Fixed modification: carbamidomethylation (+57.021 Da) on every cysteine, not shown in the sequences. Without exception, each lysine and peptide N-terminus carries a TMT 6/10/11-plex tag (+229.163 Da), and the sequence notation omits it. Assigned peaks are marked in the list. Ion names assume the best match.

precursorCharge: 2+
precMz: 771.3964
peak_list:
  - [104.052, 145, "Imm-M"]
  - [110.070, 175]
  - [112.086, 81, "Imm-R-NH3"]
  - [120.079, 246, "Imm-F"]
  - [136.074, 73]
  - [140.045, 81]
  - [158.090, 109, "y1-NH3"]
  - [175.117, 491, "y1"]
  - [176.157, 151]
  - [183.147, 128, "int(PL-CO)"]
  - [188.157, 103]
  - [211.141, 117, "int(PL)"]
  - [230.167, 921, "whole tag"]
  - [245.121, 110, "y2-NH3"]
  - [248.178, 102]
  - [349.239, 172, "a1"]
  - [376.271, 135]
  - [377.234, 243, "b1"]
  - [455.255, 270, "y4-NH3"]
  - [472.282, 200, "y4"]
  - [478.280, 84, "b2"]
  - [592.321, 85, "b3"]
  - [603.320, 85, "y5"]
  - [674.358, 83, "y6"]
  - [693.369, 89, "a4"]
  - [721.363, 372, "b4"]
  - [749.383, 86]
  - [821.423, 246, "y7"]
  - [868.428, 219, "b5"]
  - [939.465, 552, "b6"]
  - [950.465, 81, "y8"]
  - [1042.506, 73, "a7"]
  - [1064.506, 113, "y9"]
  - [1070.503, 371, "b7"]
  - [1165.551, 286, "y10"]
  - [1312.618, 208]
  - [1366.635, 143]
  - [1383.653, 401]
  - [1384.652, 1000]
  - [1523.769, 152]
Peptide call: FTNEFAMPLSR - 99%
Modifications: only the fixed ones
Calculated monoisotopic mass: 1540.7911 Da
Precursor mass error: -8.3 ppm
Intensity explained: 68%
Protein match: Endothelin-converting enzyme 1 (NEMVEDRAFT_v1g135094, A7SWD5)
Location: 191-201
Measured neutral mass: 1540.778 Da
Order not shown by the fragments: P8-S10

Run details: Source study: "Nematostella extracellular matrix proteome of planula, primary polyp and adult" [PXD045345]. Sample organism: Nematostella vectensis. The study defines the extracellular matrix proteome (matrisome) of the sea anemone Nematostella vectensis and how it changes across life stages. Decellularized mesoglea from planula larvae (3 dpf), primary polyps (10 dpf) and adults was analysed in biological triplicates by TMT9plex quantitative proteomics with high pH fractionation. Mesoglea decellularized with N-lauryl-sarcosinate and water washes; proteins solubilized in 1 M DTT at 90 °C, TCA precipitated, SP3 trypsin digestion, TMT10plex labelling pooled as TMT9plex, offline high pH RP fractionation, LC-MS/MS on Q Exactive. Conditions of this sample: material: decellularized mesoglea (extracellular matrix). The protease used was trypsin. The peptides were measured on Q Exactive.